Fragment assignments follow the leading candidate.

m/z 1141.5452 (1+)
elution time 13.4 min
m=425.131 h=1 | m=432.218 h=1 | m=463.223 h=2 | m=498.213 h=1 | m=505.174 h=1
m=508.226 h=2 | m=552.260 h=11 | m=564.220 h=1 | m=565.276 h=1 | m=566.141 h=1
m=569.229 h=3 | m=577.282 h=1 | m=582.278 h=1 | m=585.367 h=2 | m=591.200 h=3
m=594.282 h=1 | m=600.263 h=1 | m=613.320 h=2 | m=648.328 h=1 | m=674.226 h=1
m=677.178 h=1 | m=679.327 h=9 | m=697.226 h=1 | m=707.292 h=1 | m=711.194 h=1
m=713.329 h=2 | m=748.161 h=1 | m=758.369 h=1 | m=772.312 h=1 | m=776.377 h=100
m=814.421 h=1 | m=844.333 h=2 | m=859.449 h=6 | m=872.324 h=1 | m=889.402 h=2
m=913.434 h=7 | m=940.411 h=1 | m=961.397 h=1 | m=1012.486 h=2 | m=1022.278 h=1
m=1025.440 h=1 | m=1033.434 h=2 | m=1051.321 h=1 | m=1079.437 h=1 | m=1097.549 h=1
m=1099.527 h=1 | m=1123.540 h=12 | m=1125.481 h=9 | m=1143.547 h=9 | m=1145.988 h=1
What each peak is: 582.278 = y(5) | 679.327 = y(6) +P | 776.377 = y(7) +P | 913.434 = y(8) +H | 1012.486 = y(9) +V | 463.223 = b(4) | 758.369 = b(7) +PPT | 859.449 = b(8) +T | 1123.540 = parent-H2O
Top candidate: EVHPPPTTTY - very high
Monoisotopic mass: 1140.5451 Da
Precursor mass error: -6.3 ppm
Explained intensity: 63%
Backbone bonds with an ion: 7 of 9
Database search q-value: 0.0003
Source protein: GPI-anchor transamidase component PIGT (PIGT, Q969N2)
Position in protein: 295-304
Precursor neutral mass: 1140.538 Da

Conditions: The specimen is from Homo sapiens. Sample conditions: material: pleural effusion cells; clinical group: epithelioid malignant pleural mesothelioma; extract: HLA class I peptides (W6/32 immunoprecipitation). Note that the peptides were measured with no protease digestion. Instrument: Bruker Daltonics timsTOF series.